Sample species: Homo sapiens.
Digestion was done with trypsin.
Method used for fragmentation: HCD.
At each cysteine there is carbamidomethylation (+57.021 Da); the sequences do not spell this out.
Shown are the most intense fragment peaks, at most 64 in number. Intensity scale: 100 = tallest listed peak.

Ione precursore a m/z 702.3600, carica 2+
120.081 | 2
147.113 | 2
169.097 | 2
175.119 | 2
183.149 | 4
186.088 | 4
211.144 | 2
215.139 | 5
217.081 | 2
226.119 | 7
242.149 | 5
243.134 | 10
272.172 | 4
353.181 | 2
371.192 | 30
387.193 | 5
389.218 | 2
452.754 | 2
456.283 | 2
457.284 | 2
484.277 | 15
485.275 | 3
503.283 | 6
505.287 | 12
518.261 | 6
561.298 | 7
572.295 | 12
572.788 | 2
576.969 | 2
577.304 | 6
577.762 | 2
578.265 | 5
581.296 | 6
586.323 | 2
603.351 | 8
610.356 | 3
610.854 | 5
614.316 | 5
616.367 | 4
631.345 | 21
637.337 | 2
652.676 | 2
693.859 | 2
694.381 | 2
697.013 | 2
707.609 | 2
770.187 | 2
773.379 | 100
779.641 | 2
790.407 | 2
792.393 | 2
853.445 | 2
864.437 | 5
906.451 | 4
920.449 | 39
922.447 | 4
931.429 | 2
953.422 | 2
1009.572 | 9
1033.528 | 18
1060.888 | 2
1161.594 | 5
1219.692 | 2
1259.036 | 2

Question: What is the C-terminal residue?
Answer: R, arginine.

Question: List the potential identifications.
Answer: LEQLFPDTSTPR
Estimated confidence: 99%
Alternative assignments: nothing close

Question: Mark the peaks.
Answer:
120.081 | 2 [imm F]
147.113 | 2 [unassigned]
169.097 | 2 [unassigned]
175.119 | 2 [y1+]
183.149 | 4 [unassigned]
186.088 | 4 [unassigned]
211.144 | 2 [unassigned]
215.139 | 5 [a2+]
217.081 | 2 [int DT]
226.119 | 7 [unassigned]
242.149 | 5 [int QL]
243.134 | 10 [b2+]
272.172 | 4 [y2+]
353.181 | 2 [b3-H2O+]
371.192 | 30 [b3+]
387.193 | 5 [y7++]
389.218 | 2 [int QLF]
452.754 | 2 [unassigned]
456.283 | 2 [a4+]
457.284 | 2 [unassigned]
484.277 | 15 [b4+]
485.275 | 3 [unassigned]
503.283 | 6 [unassigned]
505.287 | 12 [unassigned]
518.261 | 6 [int EQLF]
561.298 | 7 [y5+]
572.295 | 12 [y10-H2O++]
572.788 | 2 [y10-NH3++]
576.969 | 2 [unassigned]
577.304 | 6 [unassigned]
577.762 | 2 [unassigned]
578.265 | 5 [unassigned]
581.296 | 6 [y10++]
586.323 | 2 [unassigned]
603.351 | 8 [a5+]
610.356 | 3 [unassigned]
610.854 | 5 [unassigned]
614.316 | 5 [b5-NH3+]
616.367 | 4 [unassigned]
631.345 | 21 [b5+]
637.337 | 2 [unassigned]
652.676 | 2 [unassigned]
693.859 | 2 [unassigned]
694.381 | 2 [unassigned]
697.013 | 2 [unassigned]
707.609 | 2 [unassigned]
770.187 | 2 [unassigned]
773.379 | 100 [y7+]
779.641 | 2 [unassigned]
790.407 | 2 [unassigned]
792.393 | 2 [unassigned]
853.445 | 2 [unassigned]
864.437 | 5 [unassigned]
906.451 | 4 [unassigned]
920.449 | 39 [y8+]
922.447 | 4 [unassigned]
931.429 | 2 [unassigned]
953.422 | 2 [unassigned]
1009.572 | 9 [unassigned]
1033.528 | 18 [y9+]
1060.888 | 2 [unassigned]
1161.594 | 5 [y10+]
1219.692 | 2 [unassigned]
1259.036 | 2 [unassigned]

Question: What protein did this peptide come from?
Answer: Cytosolic carboxypeptidase-like protein 5 (AGBL5, Q8NDL9), residues 224 to 235.

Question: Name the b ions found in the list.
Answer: b2, b3, b4 and b5.

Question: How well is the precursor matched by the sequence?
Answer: Calculated m/z 702.3619 implies an error of -2.7 ppm.